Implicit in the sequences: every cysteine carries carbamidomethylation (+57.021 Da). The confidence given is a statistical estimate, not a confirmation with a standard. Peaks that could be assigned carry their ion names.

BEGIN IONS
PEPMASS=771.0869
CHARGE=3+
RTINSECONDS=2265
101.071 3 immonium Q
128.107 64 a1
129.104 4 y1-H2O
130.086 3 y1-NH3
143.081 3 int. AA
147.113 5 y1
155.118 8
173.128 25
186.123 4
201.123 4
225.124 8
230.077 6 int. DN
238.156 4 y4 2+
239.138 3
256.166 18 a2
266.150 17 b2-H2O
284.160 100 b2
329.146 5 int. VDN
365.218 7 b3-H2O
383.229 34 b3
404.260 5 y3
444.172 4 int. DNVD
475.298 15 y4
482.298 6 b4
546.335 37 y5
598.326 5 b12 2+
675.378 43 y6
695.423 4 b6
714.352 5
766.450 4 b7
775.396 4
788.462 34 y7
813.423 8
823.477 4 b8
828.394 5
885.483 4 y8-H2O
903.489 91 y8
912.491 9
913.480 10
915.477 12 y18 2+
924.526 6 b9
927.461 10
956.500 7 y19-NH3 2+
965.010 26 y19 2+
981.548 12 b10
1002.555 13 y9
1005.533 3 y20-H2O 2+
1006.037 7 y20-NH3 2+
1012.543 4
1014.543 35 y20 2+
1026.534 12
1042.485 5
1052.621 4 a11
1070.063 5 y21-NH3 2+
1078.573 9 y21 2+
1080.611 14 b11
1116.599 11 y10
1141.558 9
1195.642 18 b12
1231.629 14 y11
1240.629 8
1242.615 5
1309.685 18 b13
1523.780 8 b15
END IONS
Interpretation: [Acetyl]-LQVVGRAGTGVDNVDLEAATRK
Certainty: 99%
PTMs: acetylation on the N-terminus
Calculated monoisotopic mass: 2310.2292 Da
Precursor mass error: +4.2 ppm
Share of listed intensity explained: 84%
Bonds covered: 19 of 21
Neutral mass: 2310.239 Da

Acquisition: The origin of the sample is Homo sapiens. The proteins were cleaved with trypsin. Fragmentation was carried out by HCD.